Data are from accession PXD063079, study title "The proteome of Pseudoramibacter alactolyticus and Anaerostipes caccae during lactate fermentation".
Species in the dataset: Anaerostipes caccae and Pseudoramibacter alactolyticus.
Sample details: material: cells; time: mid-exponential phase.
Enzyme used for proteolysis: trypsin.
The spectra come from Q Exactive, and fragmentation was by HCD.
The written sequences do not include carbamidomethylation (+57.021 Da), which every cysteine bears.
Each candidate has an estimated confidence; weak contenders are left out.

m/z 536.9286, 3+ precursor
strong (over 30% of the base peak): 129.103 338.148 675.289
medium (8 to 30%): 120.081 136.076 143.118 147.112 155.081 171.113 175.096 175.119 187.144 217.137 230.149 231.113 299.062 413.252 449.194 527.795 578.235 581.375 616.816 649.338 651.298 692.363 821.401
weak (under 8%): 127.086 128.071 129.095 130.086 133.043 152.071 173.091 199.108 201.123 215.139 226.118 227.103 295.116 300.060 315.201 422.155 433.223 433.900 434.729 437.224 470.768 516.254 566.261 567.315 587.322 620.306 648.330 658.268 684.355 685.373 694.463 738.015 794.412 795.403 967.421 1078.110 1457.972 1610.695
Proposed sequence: GITKYEELPENCR
ID confidence: 99%
Next best: none
PTMs: only the fixed ones | Share of listed intensity explained: 41% | Measured neutral mass: 1607.764 Da | Order not fixed by the main ion series: G1-I2, T3-E6, N11-C12
Identified fragments: y5 = 675.289, y5++ = 338.148, y4 = 578.235, a2 = 143.118, b7 = 821.401, imm Y = 136.076, y3 = 449.194, y1 = 175.119, b2 = 171.113, b6 = 692.363, imm C(cam) = 133.043, y5-NH3 = 658.268, YEE internal = 422.155